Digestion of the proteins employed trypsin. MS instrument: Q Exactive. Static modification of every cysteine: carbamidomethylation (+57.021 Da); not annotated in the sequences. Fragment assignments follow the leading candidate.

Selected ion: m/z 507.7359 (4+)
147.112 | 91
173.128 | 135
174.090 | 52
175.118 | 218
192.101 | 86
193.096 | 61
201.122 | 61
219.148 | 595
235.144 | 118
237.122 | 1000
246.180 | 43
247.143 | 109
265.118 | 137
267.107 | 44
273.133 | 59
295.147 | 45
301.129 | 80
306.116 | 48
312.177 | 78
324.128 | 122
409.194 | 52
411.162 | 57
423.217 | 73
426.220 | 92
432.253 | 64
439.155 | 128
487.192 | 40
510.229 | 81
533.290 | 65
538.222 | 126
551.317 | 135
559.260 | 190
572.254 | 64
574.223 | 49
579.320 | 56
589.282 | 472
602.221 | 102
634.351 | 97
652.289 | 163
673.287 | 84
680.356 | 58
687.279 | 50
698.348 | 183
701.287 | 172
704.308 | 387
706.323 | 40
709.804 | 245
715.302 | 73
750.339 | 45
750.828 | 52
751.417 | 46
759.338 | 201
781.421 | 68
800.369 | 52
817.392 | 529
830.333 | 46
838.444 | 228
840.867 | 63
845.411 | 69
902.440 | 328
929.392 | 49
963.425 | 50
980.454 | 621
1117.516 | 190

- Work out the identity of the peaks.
    175.12 y1 +R
  312.18 y2 +H
  426.22 y3 +N
  589.28 y4 +Y
  295.15 y4++
  704.31 y5 +D
  817.39 y6 +I
  273.13 y6+++
  980.45 y7 +Y
  1117.52 y8 +H
  559.26 y8++
  652.29 y10++ +GE
  709.80 y11++ +N[+0.9840]
  759.34 y12++ +V
  840.87 y13++ +Y
  247.14 b2 +FV
  572.25 y4-NH3
  687.28 y5-NH3
  800.37 y6-NH3
  963.43 y7-NH3
  701.29 y11-NH3++
  750.34 y12-H2O++
  750.83 y12-NH3++
  219.15 a2
  173.13 internal VT-CO
  201.12 internal VT
  237.12 internal TY-CO
  265.12 internal TY
  267.11 internal EH
  301.13 internal HY
  306.12 internal GEH-H2O
  324.13 internal GEH
  439.16 internal N[+0.9840]GEH
  487.19 internal GEHY

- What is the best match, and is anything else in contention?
  FVTYVN[+0.9840]GEHYIDYNHR
Reliability: confident

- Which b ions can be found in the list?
  b2.